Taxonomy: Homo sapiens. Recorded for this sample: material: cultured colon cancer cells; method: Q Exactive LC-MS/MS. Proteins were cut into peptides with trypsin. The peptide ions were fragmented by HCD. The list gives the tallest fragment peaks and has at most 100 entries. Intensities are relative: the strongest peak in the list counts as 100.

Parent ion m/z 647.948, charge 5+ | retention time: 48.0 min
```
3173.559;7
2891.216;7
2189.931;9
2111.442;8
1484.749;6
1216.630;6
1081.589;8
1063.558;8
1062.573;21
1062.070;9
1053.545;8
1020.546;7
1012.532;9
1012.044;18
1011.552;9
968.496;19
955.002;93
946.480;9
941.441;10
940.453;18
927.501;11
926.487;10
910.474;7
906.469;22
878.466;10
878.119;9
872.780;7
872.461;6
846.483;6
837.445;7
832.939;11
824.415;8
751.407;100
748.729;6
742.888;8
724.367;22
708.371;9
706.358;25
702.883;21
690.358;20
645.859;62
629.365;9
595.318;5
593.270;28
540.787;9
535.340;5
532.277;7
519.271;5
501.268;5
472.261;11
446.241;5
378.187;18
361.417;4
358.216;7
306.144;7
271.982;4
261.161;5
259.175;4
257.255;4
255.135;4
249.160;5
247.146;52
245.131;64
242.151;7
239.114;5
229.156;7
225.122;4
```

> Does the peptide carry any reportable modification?
No reportable modification.

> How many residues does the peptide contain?
28 amino acid residues.

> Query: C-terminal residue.
Arginine, i.e. R.

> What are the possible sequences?
FVMLLPSSTHTIPFYPNPLHPRPFPSSR
P(correct): 99%
Alternative assignments: nothing close

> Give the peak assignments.
239.114,internal TH
245.131,internal ML
247.146,b2
358.216,internal MLL
378.187,b3
446.241,y4
472.261,y8^2+
501.268,y13^3+
532.277,y9-NH3^2+
540.787,y9^2+
645.859,y11^2+
690.358,y6
702.883,y12^2+
708.371,y18^3+
742.888,y13-NH3^2+
751.407,y13^2+
824.415,y14-NH3^2+
832.939,y14^2+
878.119,y23^3+
906.469,y15^2+
926.487,y8-NH3
946.480,y16-NH3^2+
955.002,y16^2+
1011.552,y17^2+
1053.545,y18-NH3^2+
1062.070,y18^2+
1062.573,y9-H2O
1063.558,y9-NH3

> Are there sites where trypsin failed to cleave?
No site was missed.

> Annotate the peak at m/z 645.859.
It is y11^2+ at m/z 645.859: the last 11 residues (PLHPRPFPSSR), charge 2+.

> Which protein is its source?
F-box only protein 7 (FBXO7, Q9Y3I1), residues 411 to 438.

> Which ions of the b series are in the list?
b2 and b3.